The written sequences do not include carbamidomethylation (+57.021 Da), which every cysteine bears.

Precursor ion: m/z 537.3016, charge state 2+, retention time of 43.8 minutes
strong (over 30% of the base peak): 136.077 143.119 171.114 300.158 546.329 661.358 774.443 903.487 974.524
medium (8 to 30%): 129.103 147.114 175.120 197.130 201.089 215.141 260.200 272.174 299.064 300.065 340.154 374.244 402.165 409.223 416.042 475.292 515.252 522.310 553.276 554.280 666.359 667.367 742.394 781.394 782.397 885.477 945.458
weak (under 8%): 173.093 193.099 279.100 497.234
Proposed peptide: VAEIDATNIK
Confidence: 99%
Chemical formula: C46H80N12O17 | Precursor error: +11.4 ppm | Bonds covered: 9 of 9
Annotated peaks: y1 +K (147.114) | y2 +I (260.200) | y3 +N (374.244) | y4 +T (475.292) | y5 +A (546.329) | y6 +D (661.358) | y7 +I (774.443) | y8 +E (903.487) | y9 +A (974.524) | b2 +VA (171.114) | b3 +E (300.158) | y1-18 (129.103) | y8-18 (885.477) | a2 (143.119) | internal AT (173.093) | internal AE (201.089) | internal DATN (402.165)

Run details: Enzyme: trypsin. Instrument = Orbitrap Fusion Lumos; fragmentation = HCD.